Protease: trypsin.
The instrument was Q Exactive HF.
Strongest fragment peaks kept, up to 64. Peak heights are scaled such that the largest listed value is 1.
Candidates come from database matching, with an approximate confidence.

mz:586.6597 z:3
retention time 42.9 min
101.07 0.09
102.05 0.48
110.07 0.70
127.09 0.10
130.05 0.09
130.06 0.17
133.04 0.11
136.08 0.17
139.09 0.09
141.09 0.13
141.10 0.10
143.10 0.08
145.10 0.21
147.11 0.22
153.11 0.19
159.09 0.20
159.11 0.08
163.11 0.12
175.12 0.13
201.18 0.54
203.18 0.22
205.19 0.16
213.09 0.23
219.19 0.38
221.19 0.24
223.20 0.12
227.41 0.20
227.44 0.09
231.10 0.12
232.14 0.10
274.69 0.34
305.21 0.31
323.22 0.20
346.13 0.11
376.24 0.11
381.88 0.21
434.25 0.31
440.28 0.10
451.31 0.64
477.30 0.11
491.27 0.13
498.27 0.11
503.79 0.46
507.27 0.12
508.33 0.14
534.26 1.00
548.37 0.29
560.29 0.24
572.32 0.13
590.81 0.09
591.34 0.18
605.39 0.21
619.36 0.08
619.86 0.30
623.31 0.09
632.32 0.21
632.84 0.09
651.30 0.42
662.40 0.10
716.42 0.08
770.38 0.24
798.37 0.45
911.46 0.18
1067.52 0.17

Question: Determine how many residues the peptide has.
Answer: Number of residues: 10.

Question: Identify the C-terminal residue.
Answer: Lysine [K].

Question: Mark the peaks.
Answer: y_1 +K(itraq8) = 451.31 | y_2 +P = 548.37 | y_2²⁺ = 274.69 | y_3 +G = 605.39 | b_1 +(itraq8)-E = 434.25 | b_2 +G = 491.27 | b_3 +C(cam) = 651.30 | b_4 +F = 798.37 | b_5 +L = 911.46 | y_4-H2O = 716.42 | a_3 = 623.31 | a_4 = 770.38 | Imm-E = 102.05 | Imm-C(cam) = 133.04 | tag ion = 305.21

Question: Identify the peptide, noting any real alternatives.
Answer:
#1 (itraq8)-EGC(cam)FLLEGPK(itraq8) - 0.99

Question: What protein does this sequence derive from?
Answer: Albumin (B3VHM9), residues 564 to 573; number of other genes with the same peptide: 1.

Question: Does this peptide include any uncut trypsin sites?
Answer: Zero missed sites.

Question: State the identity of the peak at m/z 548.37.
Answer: Assignment for m/z 548.37: y_2, i.e. the last 2 residues (PK), charge 1+.

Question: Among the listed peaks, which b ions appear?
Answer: b1, b2, b3, b4 and b5.